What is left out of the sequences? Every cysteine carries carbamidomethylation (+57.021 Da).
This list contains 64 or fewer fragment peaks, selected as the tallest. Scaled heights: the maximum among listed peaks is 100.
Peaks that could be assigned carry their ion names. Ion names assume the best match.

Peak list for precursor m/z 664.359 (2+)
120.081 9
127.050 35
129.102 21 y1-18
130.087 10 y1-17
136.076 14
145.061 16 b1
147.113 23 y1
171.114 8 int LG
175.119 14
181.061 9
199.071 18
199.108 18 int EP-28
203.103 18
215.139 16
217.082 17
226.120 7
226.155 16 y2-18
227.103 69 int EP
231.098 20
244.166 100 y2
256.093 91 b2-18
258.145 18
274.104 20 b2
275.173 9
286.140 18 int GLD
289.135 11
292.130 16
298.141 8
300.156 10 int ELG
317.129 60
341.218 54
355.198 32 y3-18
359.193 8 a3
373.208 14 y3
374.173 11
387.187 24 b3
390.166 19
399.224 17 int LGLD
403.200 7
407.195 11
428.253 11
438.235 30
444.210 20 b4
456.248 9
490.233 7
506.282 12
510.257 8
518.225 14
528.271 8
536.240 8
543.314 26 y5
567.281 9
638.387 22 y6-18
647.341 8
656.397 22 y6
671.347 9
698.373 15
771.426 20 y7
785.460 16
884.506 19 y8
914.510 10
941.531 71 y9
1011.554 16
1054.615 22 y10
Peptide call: [Carbamyl]-TELGLDLGLEPK [confident, 99%]
Calculated mass: 1326.7031 Da
Bonds covered: 10 of 11
Species: Homo sapiens
Residues whose order the peaks leave open: G8-L9

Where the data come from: Species sampled: Homo sapiens. The sample: clinical group: histologically normal; time: adult; material: monocytes; extract: basic reversed-phase peptide fractionation; method: basic reversed-phase fractionation, LTQ Orbitrap Elite; fraction: 11. The peptides result from digestion with trypsin. The technique used to fragment the peptides was HCD.